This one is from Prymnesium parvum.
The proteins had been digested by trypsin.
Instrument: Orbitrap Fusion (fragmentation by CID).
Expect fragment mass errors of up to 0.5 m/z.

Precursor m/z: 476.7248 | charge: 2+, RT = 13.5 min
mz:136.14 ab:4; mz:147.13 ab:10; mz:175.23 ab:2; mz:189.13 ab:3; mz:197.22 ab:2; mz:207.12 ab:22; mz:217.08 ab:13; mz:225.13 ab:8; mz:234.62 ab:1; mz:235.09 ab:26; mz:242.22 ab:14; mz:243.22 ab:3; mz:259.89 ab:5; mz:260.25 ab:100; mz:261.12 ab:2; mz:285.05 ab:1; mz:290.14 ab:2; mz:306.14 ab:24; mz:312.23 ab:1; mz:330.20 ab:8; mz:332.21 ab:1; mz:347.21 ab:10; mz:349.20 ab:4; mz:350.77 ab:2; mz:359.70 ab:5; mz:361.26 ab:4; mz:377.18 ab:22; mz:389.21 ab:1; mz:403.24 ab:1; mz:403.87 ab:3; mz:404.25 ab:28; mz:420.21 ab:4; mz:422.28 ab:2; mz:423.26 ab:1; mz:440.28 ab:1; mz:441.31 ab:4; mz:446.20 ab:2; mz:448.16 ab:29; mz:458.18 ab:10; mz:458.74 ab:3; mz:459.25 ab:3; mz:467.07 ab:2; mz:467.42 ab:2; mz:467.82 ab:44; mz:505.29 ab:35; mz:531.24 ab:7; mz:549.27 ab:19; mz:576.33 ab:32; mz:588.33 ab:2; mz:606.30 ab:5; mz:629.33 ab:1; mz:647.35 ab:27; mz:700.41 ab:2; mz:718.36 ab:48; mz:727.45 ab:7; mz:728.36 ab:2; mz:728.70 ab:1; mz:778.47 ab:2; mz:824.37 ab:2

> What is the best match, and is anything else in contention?
AYAAATGGDR
Probability: 0.99

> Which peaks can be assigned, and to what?
718.36  y8+
467.82  parent-H2O++
505.29  y5+
576.33  y6+
448.16  b5+
404.25  y4+
647.35  y7+
235.09  b2+
306.14  b3+
207.12  a2+
377.18  b4+
549.27  b6+
217.08  b2-H2O+
347.21  y3+
330.20  y3-NH3+
531.24  b6-H2O+
606.30  b7+
359.70  y8++
420.21  a5+
441.31  y9++
136.14  Y immonium
349.20  a4+
588.33  b7-H2O+
175.23  y1+

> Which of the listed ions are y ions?
y1, y3, y4, y5, y6, y7, y8 and y9.

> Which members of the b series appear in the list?
b2, b3, b4, b5, b6 and b7.

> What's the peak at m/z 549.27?
The peak at m/z 549.27 comes from b6+, that is, the first 6 residues (AYAAAT), charge 1+.

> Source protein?
Acetohydroxy-acid reductoisomerase (AB1Y20_017061, A0AB34I7U5), residues 195 to 204.